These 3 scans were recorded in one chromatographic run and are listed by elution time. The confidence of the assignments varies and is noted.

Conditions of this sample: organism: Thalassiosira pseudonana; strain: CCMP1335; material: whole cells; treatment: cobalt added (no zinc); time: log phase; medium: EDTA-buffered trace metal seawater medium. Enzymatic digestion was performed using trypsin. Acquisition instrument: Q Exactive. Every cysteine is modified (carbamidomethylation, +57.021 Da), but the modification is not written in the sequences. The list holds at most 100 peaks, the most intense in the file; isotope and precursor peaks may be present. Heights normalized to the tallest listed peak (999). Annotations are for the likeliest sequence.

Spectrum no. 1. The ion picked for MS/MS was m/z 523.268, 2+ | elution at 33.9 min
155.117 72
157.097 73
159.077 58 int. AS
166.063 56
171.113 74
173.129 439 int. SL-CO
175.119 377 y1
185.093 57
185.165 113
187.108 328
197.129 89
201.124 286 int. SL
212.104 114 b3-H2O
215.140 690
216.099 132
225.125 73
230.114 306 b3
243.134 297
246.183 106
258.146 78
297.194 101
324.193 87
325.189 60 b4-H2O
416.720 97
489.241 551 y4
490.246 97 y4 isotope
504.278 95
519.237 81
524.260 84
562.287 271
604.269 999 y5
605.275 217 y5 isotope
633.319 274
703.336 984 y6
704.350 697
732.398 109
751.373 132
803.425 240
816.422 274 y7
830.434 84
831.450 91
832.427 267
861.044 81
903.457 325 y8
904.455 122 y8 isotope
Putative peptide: AASLVDANER
Confidence: 0.99

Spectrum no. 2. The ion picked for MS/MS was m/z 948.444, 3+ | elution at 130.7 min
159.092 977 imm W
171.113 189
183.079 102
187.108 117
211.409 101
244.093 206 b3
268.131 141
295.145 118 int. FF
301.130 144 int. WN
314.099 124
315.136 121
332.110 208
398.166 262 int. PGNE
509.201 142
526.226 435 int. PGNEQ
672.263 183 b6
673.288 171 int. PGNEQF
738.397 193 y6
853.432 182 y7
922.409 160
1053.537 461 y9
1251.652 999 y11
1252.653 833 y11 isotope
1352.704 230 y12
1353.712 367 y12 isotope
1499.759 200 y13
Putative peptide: DGAWNQPGNEQFFTPTSIDTLETFK
Confidence: 0.90

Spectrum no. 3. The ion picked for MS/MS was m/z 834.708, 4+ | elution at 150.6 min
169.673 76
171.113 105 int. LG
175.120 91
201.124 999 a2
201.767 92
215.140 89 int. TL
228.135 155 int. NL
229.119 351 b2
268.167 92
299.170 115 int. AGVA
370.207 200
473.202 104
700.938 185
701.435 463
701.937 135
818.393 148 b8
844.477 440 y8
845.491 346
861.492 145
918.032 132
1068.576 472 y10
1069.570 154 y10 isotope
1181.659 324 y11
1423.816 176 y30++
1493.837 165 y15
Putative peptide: DLSSSTNLGISLASGVIAGVAAAVISHPADTLLSK
Confidence: 0.60